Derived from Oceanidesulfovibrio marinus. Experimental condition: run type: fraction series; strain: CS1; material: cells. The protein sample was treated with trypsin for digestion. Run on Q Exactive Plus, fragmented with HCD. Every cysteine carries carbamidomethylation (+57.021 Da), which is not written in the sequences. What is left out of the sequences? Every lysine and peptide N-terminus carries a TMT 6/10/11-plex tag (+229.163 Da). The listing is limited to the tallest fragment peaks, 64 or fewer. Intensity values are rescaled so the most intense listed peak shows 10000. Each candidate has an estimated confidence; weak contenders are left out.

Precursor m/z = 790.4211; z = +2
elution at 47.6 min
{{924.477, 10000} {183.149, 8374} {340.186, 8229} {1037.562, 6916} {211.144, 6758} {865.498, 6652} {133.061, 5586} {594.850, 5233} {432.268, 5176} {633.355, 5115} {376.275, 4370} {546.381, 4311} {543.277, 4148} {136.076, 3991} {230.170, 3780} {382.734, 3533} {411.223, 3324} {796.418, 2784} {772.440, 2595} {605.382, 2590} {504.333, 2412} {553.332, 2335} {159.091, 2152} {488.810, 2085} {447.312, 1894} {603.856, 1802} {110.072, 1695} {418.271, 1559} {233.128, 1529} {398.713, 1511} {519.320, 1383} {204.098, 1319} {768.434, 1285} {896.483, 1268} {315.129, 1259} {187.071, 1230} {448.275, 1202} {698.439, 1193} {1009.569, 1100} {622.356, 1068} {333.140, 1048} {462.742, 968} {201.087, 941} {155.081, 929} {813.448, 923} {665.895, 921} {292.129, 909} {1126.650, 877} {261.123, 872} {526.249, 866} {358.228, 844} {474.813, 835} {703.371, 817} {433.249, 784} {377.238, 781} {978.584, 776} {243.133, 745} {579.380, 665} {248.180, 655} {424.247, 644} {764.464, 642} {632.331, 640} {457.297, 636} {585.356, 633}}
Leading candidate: FAANYQLPIEAN - 0.99
Modified residues: only the fixed ones | Theoretical neutral mass: 1578.8245 Da | Precursor error: +2.0 ppm | Cleavages seen: 9 of 11 | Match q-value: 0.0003 | Species: Oceanidesulfovibrio marinus | Precursor neutral mass: 1578.828 Da | Cleavage: one end was not made by the enzyme | Order not shown by the fragments: A3-N4, P8-I9
Fragment matches: y1 = 133.06; y2 = 204.10; y3 = 333.14; y5 = 543.28; b1 = 377.24; b2 = 448.28; b4 = 633.36; b5 = 796.42; b6 = 924.48; b7 = 1037.56; y2-NH3 = 187.07; y3-H2O = 315.13; y5-NH3 = 526.25; a6 = 896.48; a7 = 1009.57; int(PIE) = 340.19; int(PIEA) = 411.22; imm. Y = 136.08; intact tag = 230.17